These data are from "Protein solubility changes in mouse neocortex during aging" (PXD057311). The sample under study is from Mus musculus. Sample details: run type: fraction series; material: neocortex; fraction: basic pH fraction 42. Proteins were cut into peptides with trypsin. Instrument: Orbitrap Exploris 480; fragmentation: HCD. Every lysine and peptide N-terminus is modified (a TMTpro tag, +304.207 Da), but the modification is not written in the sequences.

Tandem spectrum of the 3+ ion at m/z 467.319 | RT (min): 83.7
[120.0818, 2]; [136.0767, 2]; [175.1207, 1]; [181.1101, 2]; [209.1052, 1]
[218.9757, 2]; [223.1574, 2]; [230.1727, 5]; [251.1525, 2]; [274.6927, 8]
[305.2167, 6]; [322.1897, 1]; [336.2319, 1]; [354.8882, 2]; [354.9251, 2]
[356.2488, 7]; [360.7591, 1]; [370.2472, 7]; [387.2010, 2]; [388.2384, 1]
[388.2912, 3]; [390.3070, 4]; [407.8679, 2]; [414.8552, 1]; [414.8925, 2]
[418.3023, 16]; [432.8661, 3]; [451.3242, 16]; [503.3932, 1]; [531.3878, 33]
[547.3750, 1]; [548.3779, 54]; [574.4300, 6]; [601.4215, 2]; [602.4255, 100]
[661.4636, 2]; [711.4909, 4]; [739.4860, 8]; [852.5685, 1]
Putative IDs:
1) LLAHLPK | 99%
Calculated monoisotopic mass: 1398.9208 Da | Bond coverage: 6 of 6 | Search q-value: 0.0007 | Protein match: 3',5'-cyclic-AMP phosphodiesterase 7B (Pde7b, Q9QXQ1) | Organism: Mus musculus
Annotated peaks:
  602.4255 b3
  548.3779 y2
  531.3878 b2
  451.3242 y1
  418.3023 b1
  274.6927 y2++
  739.4860 b4
  370.2472 b4++
  574.4300 a3
  305.2167 intact tag
  711.4909 a4
  390.3070 a1
  181.1101 internal AH-CO
  251.1525 internal HL
  223.1574 internal HL-CO
  661.4636 y3
  322.1897 internal LAH
  503.3932 a2
  852.5685 b5
  209.1052 internal AH